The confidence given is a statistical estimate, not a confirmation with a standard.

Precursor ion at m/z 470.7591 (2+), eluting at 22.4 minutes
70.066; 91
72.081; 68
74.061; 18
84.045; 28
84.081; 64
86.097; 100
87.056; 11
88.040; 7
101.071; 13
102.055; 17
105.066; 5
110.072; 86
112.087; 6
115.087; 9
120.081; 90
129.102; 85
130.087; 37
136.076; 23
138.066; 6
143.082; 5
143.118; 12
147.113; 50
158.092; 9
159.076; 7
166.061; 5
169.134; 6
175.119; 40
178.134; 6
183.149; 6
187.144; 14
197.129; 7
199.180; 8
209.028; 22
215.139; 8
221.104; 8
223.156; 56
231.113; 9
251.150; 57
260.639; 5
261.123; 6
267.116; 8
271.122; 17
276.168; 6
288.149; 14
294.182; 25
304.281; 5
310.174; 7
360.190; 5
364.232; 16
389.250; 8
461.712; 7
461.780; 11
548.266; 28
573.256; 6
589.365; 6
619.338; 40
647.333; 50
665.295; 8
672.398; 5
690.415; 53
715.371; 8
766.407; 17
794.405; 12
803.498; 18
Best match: MRPYVFK
Confidence: 0.90
Explained intensity: 48% | Observed mass: 939.504 Da
Marked peaks: 70.066 (Imm-P), 120.081 (Imm-F), 129.102 (y1-H2O), 72.081 (Imm-V), 84.081 (Imm-K-NH3), 147.113 (y1), 647.333 (b5), 619.338 (a5), 130.087 (y1-NH3), 548.266 (b4), 294.182 (y2), 136.076 (Imm-Y), 766.407 (a6), 271.122 (b2-NH3), 288.149 (b2), 794.405 (b6), 112.087 (Imm-R-NH3), 360.190 (internal PYV)

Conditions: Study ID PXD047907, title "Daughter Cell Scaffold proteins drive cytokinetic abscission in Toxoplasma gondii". The sample is from Toxoplasma gondii GT1. Sample details: material: tachyzoites. The peptides come from proteins digested with trypsin. Instrument = Q Exactive.